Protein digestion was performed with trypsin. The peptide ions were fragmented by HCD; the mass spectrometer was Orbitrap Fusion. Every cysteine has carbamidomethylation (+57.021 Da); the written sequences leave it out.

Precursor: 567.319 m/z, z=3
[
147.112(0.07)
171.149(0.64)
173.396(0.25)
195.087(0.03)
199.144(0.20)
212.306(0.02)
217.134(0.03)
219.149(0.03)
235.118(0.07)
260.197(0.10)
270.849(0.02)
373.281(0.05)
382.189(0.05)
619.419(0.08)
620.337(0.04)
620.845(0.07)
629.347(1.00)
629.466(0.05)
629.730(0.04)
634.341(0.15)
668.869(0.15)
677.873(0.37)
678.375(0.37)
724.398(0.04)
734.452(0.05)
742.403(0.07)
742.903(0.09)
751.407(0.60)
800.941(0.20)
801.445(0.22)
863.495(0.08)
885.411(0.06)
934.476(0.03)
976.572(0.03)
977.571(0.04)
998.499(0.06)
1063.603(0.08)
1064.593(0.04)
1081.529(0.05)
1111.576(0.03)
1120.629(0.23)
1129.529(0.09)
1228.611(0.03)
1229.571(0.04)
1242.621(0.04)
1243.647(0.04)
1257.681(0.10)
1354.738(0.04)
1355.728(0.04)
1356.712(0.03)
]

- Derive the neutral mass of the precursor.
  Applying (m/z − 1.00728) × 3 yields 1698.935 Da.

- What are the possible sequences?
  1. VVFPHGSIEDFVILK - 99%

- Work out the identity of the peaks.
  y(11)^2 at 629.347, a(2) at 171.149, y(13)^2 at 751.407, y(12)^2 M+1 at 678.375, y(12)^2 at 677.873, y(10) at 1120.629, y(14)^2 M+1 at 801.445, y(14)^2 at 800.941, b(2) at 199.144, y(12)-H2O^2 at 668.869, y(2) at 260.197, y(11) at 1257.681, y(13)-NH3^2 at 742.903, y(7) at 863.495, y(5) at 619.419, y(9) at 1063.603, internal PH at 235.118, y(1) at 147.112, y(13)-H2O^2 at 742.403, y(3) at 373.281, y(6) at 734.452, internal FPH at 382.189, b(10) at 1081.529, y(11)-H2O^2 at 620.337, y(12) at 1354.738, internal HG at 195.087, y(8) at 976.572, b(11) at 1228.611

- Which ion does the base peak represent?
  m/z 629.347 represents y(11)^2, namely the last 11 residues (HGSIEDFVILK), charge 2+.